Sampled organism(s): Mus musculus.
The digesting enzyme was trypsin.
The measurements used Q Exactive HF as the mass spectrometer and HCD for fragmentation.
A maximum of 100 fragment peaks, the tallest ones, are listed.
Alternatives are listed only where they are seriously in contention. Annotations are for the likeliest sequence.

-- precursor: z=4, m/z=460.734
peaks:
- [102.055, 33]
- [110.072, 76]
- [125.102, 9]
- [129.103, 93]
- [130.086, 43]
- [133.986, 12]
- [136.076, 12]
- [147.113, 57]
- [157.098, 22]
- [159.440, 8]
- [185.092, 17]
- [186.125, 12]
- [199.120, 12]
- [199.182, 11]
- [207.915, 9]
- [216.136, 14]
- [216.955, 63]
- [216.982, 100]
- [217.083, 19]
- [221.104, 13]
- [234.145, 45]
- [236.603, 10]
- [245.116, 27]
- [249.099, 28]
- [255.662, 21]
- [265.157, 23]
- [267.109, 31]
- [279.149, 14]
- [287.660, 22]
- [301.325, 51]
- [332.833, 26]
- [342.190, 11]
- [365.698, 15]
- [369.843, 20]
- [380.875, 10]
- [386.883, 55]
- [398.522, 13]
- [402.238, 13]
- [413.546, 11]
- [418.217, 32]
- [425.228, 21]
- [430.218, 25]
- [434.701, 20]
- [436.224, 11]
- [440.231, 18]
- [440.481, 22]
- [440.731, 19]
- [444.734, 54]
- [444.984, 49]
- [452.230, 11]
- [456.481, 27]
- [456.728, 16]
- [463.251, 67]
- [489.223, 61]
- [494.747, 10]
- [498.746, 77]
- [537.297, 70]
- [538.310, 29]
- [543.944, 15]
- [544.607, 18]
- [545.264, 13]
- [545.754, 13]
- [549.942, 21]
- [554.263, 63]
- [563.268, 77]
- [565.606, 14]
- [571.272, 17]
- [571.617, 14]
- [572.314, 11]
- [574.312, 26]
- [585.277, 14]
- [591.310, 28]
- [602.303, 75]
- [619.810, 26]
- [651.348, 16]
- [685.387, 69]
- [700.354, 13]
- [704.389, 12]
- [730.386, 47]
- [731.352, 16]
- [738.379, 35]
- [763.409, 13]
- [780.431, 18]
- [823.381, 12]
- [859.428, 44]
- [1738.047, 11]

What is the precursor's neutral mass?
Neutral mass: 1838.907 Da; formula: (m/z − 1.00728) × 4.

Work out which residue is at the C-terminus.
Lysine [K].

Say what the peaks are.
- 147.113: y1+
- 234.145: y2+
- 402.238: y4+
- 730.386: y7+
- 365.698: y7++
- 859.428: y8+
- 430.218: y8++
- 498.746: y9++
- 332.833: y9+++
- 563.268: y10++
- 619.810: y11++
- 413.546: y11+++
- 342.190: b3+
- 489.223: b4+
- 245.116: b4++
- 602.303: b5+
- 129.103: y1-H2O+
- 130.086: y1-NH3+
- 216.136: y2-H2O+
- 554.263: y10-H2O++
- 425.228: b4-CH4SO+
- 236.603: b4-NH3++
- 538.310: b5-CH4SO+
- 585.277: b5-NH3+
- 780.431: b7-CH4SO+
- 574.312: a5+
- 444.734: precursor-CH4SO++++
- 456.481: precursor-NH3++++
- 102.055: imm(E)
- 110.072: imm(H)
- 444.984: precursor-CH4SO++++ iso1
- 456.728: precursor-NH3++++ iso1

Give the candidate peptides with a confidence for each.
QRGM(+15.99)IIEHEGDRPASK (99%)

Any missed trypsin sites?
1 found, after R2.

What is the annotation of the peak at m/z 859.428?
m/z 859.428 is identified as y8+, representing the last 8 residues (EGDRPASK), charge 1+.

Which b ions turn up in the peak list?
b3, b4 and b5.

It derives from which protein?
Sodium/calcium exchanger 1 (Slc8a1, P70414), residues 268 to 283; number of other genes with the same peptide: 1.